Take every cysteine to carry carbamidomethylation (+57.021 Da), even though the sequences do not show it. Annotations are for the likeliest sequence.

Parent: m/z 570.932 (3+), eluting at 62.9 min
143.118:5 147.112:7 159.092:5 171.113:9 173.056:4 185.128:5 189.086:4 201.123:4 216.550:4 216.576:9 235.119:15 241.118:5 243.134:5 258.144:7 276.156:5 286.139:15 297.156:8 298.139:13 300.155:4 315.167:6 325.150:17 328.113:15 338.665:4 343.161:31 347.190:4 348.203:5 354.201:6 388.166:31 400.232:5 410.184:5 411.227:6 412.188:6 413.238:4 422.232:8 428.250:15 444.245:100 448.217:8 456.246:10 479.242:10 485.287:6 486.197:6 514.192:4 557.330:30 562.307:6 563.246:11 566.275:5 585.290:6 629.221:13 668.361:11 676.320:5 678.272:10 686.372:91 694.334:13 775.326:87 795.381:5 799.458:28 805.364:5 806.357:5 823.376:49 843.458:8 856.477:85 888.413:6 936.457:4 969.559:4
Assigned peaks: 775.33 [y6], 823.38 [b7], 388.17 [y6++], 235.12 [b2], 328.11 [int PDD], 694.33 [b6], 629.22 [int PDDWD], 563.25 [y4], 479.24 [b4], 678.27 [y5], 448.22 [y3], 147.11 [y1], 412.19 [b7++], 888.41 [y7], 676.32 [b6-H2O], 566.28 [b5], 806.36 [b7-NH3], 348.20 [b3], 805.36 [b7-H2O], 159.09 [imm(W)], 795.38 [a7], 514.19 [int PDDW], 936.46 [b8], 338.67 [b6-H2O++]
Sequences that fit: {"PHLMSQELPDDWDK": "very high"}
Chemical formula: C75H111N19O25S
Calculated monoisotopic mass: 1709.7719 Da
Cleavages seen: 11 of 13
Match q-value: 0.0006
From protein: Protein disulfide-isomerase (P4HB, P05307)
Location: 355-368
Organism: Bos taurus
Measured neutral mass: 1709.774 Da

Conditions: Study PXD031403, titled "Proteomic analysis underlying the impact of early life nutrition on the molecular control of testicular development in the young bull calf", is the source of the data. Taxon: Bos taurus. Sample details: material: testes parenchyma. The peptides result from digestion with trypsin. Instrument used: Q Exactive. Fragmentation used: HCD.